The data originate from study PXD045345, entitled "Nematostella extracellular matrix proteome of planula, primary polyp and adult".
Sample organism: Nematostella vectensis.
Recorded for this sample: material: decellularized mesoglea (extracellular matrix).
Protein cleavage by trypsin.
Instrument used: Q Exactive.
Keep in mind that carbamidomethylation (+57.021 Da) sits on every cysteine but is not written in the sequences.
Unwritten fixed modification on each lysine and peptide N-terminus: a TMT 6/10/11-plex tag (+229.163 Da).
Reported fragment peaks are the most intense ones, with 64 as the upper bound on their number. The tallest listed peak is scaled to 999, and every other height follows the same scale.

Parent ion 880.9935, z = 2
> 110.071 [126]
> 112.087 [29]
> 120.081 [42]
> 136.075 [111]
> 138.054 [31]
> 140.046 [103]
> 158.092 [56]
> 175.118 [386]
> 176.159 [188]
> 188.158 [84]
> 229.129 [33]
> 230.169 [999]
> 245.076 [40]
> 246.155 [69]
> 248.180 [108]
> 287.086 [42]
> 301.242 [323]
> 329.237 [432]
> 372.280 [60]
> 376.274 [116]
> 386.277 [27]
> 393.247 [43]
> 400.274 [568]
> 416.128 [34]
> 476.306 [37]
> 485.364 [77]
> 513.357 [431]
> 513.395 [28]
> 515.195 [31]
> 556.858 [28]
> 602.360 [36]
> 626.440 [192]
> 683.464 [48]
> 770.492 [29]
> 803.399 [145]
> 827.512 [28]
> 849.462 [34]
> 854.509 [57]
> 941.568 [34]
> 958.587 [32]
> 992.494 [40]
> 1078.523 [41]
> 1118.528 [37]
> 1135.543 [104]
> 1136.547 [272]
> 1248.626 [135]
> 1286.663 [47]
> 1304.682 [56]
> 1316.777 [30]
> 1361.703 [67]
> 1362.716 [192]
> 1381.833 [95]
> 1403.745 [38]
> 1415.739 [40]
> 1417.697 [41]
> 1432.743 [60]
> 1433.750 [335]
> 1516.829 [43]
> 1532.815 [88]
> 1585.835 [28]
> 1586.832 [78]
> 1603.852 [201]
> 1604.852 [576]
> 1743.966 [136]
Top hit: VAIIGSGNW[+31.9898]GSVIAR
Confidence: probable
PTMs: dioxidation on W9; Formula: C75[13C]4H130N21[15N]O23; Theoretical neutral mass: 1759.9784 Da; Share of listed intensity explained: 54%; From protein: Glycerol-3-phosphate dehydrogenase [NAD(+)] (NEMVEDRAFT_v1g211642, A7SFV6); Residues: 9-23; Protein's organism: Nematostella vectensis; Measured neutral mass: 1759.972 Da
Annotated peaks: 230.169 = tag ion, 400.274 = b2, 329.237 = b1, 513.357 = b3, 175.118 = y1, 301.242 = a1, 626.440 = b4, 803.399 = y7-NH3, 1248.626 = y12, 1135.543 = y11, 485.364 = a3, 246.155 = y2, 1361.703 = y13, 372.280 = a2, 1432.743 = y14, 158.092 = y1-NH3, 683.464 = b5, 1078.523 = y10, 602.360 = y6, 229.129 = y2-NH3, 112.087 = immonium R-NH3, 770.492 = b6, 827.512 = b7